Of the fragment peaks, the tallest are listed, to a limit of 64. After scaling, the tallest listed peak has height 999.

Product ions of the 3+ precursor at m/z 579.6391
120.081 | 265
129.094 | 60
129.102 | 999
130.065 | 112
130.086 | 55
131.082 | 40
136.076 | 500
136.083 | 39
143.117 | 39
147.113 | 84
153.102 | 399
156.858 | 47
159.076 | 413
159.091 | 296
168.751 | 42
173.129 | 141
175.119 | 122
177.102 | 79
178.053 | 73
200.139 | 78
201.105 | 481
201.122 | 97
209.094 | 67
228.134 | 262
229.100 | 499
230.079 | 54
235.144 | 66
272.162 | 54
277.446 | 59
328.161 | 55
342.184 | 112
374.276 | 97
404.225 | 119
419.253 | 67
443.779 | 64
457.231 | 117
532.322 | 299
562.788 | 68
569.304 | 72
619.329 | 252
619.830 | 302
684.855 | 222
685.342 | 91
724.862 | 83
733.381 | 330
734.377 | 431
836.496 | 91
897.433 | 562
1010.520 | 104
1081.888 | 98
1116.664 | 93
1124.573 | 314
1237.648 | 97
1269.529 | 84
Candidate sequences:
1) TGLPMINLYSDKATGR, probability 0.99
Modifications: none
Formula: C75H125N21O24S
Calculated monoisotopic mass: 1735.8927 Da
Error: +1.6 ppm
Order not shown by the fragments: T1-G2, S10-D11, A13-G15
Identified fragments:
| m/z | ion |
|---|---|
| 131.082 | a2 |
| 136.076 | immonium Y |
| 159.076 | b2 |
| 175.119 | y1 |
| 200.139 | internal-KA |
| 201.105 | internal-PM-CO |
| 228.134 | internal-IN |
| 229.100 | internal-PM |
| 272.162 | b3 |
| 342.184 | internal-LPM |
| 404.225 | y4 |
| 532.322 | y5 |
| 562.788 | y10++ |
| 619.329 | y11++ |
| 619.830 | y11++ iso1 |
| 684.855 | y12++ |
| 724.862 | y13-NH3++ |
| 733.381 | y13++ |
| 734.377 | y7 |
| 897.433 | y8 |
| 1010.520 | y9 |
| 1124.573 | y10 |
| 1237.648 | y11 |

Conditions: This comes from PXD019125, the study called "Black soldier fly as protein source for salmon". This sample is of Salmo salar origin. Experimental condition: material: skin mucus; time: 7 weeks of feeding. The proteins underwent trypsin digestion. MS2 spectra: HCD, acquired on Q Exactive.